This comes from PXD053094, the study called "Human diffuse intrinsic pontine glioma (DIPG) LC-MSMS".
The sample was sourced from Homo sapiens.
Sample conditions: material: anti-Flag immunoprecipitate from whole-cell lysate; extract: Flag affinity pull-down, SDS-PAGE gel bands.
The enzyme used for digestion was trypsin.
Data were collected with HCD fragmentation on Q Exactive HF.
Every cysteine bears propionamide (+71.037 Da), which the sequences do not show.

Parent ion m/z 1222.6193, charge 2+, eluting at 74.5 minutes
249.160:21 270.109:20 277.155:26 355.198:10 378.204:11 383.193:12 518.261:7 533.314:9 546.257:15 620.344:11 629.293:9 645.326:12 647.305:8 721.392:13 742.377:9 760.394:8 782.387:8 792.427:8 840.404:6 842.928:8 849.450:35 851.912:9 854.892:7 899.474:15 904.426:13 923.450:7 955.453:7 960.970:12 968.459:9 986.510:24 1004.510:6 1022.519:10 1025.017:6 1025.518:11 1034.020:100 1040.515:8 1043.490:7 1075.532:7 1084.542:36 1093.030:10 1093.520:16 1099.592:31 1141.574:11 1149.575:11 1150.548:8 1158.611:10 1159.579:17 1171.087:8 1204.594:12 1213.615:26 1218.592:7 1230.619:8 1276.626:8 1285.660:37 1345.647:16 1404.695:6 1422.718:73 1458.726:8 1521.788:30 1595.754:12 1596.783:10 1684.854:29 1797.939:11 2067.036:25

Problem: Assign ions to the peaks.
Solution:
- 533.31: y4
- 620.34: y5
- 721.39: y6
- 792.43: y7
- 849.45: y8
- 986.51: y9
- 1099.59: y10
- 1285.66: y12
- 1422.72: y13
- 1521.79: y14
- 1684.85: y15
- 842.93: y15^2
- 1797.94: y16
- 899.47: y16^2
- 2067.04: y19
- 1034.02: y19^2
- 1084.54: y20^2
- 277.16: b2
- 378.20: b3
- 647.31: b6
- 760.39: b7
- 923.45: b8
- 1022.52: b9
- 1159.58: b10
- 1230.62: b11
- 1345.65: b12
- 1458.73: b13
- 1043.49: b19^2
- 1093.03: b20^2
- 1149.58: b21^2
- 1404.70: y13-H2O
- 1025.02: y19-H2O^2
- 1025.52: y19-NH3^2
- 1075.53: y20-H2O^2
- 629.29: b6-H2O
- 742.38: b7-H2O
- 1004.51: b9-H2O
- 1141.57: b10-H2O
- 249.16: a2
- 1213.62: precursor-H2O^2
- 270.11: internal-PGD
- 383.19: internal-PGDI
- 546.26: internal-PGDIY
- 645.33: internal-PGDIYV

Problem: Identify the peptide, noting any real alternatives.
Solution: YLTPGDIYVHADLHGATSCVIK
Assignment confidence: firm

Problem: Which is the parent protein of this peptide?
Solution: Ribosome quality control complex subunit NEMF (NEMF, O60524), residues 557 to 578.